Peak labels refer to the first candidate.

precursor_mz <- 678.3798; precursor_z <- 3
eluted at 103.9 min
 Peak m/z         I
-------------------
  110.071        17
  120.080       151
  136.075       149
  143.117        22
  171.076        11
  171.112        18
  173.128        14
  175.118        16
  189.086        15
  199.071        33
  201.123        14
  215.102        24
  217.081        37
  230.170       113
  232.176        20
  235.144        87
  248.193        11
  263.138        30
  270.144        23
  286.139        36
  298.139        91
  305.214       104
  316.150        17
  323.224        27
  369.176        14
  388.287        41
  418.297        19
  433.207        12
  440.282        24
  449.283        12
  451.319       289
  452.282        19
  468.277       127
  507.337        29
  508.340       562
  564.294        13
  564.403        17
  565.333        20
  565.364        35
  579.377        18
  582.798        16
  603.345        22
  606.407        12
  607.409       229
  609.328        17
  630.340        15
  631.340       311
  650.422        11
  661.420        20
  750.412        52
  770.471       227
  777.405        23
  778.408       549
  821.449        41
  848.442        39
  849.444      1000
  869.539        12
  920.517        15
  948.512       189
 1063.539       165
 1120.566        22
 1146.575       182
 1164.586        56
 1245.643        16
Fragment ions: y1+ (451.32), y2+ (508.34), y3+ (607.41), y4+ (770.47), y5+ (869.54), b1+ (468.28), b2+ (631.34), b3+ (778.41), b4+ (849.44), b5+ (948.51), b6+ (1063.54), b7+ (1164.59), b7-H2O+ (1146.58), b8-H2O+ (1245.64), a1+ (440.28), a2+ (603.35), a3+ (750.41), a4+ (821.45), a5+ (920.52), int AV-CO (143.12), int AV (171.11), int TV-CO (173.13), int DT-CO (189.09), int DT-H2O (199.07), int TV (201.12), int VD (215.10), int DT (217.08), int VY-CO (235.14), int VY (263.14), int AVD (286.14), int VDT-H2O (298.14), int VDT (316.15), int FAVD (433.21), immonium F (120.08), immonium Y (136.08), cleaved tag (305.21)
Candidate: [TMTpro]-YYFAVDTVYVGK[TMTpro]
Estimated confidence: confident, 99%
Modifications: a TMTpro tag on the N-terminus and a TMTpro tag on K12
Elemental formula: C86[13C]14H147N15[15N]4O25
Error: +0.4 ppm
Explained intensity: 88%
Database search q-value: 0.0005
Protein: Protein YIF1B (Yif1b, Q9CX30)
Residues: 108-119
Protein's organism: Mus musculus
Observed mass: 2032.118 Da
Residues the ladder does not order: none

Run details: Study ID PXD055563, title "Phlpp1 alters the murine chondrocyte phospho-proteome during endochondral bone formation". The specimen is from Mus musculus. Sample details: material: chondrocytes; extract: total protein (unenriched); fraction: 03. Digestion enzyme: trypsin. Recorded on Orbitrap Fusion Lumos.